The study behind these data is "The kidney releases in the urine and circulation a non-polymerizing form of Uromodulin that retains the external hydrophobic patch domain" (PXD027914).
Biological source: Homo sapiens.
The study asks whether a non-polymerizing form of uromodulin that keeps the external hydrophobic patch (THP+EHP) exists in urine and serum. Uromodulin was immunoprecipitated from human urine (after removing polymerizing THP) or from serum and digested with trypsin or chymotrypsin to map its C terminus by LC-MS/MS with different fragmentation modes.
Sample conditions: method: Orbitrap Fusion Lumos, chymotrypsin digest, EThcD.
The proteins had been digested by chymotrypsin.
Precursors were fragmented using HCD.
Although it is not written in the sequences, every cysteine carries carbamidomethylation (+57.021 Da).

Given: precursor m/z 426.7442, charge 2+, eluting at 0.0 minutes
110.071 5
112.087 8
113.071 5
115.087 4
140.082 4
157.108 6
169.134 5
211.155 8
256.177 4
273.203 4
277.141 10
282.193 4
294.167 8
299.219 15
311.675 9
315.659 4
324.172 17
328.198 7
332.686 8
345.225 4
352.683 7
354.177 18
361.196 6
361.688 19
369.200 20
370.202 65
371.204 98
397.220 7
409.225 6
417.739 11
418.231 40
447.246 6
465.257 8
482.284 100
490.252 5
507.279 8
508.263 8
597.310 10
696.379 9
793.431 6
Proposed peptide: RVDHRGL
Match confidence: possible, 50%
Next best: RVDHRGI - possible, 50%
The sequence fits with Ile and with Leu.
Observed mass: 851.474 Da
Explained peaks, taking the likeliest candidate: 110.071 (immonium H), 112.087 (immonium R-NH3), 256.177 (b2), 294.167 (internal-HR), 324.172 (b5-NH3++), 328.198 (y3-NH3), 332.686 (b5++), 345.225 (y3), 352.683 (b6-NH3++), 354.177 (b3-NH3), 361.196 (b6++), 371.204 (b3), 417.739 (parent-H2O++), 418.231 (parent-NH3++), 465.257 (y4-NH3), 482.284 (y4), 490.252 (b4-H2O), 508.263 (b4), 597.310 (y5), 696.379 (y6)